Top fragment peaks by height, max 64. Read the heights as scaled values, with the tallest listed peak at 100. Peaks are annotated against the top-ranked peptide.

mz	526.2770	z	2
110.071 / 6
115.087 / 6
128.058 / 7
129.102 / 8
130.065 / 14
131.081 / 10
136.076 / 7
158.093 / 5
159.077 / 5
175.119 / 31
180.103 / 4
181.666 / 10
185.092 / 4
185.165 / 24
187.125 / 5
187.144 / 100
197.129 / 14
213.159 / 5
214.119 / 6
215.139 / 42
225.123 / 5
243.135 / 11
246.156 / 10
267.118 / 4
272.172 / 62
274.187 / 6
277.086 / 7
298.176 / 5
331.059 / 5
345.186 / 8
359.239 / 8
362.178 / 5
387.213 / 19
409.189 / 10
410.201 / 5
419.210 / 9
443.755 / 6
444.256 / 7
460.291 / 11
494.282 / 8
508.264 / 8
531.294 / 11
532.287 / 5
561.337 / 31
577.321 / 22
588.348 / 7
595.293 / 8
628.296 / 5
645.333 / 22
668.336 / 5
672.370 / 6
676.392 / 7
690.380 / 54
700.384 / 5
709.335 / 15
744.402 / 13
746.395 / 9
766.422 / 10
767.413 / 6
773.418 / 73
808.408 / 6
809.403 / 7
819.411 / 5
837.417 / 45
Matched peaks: y1 at 175.119 | y2 at 246.156 | y3 at 359.239 | y4 at 460.291 | y5 at 561.337 | y6 at 690.380 | y7 at 837.417 | y7^2+ at 419.210 | b2 at 215.139 | b3 at 362.178 | y1-NH3 at 158.093 | y6-H2O at 672.370 | y7-CH4SO at 773.418 | y7-H2O at 819.411 | y7-CH4SO^2+ at 387.213 | y7-H2O^2+ at 410.201 | b2-H2O at 197.129 | b3-CH4SO at 298.176 | a2 at 187.144 | M[Oxidation]E internal at 277.086
Match: TLM[Oxidation]ETTLAR (99%)
Monoisotopic mass: 1050.5379 Da
Precursor mass error: +1.4 ppm
Bond coverage: 7 of 8
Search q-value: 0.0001
Protein match: ATP-dependent Clp protease proteolytic subunit 2 (clpP2, P9WPC3)
Precursor neutral mass: 1050.539 Da
Residues whose order the peaks leave open: T1-L2

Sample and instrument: Sample source (organism): Mycobacterium tuberculosis H37Rv. Cleavage enzyme: trypsin. Instrument used: Orbitrap Eclipse.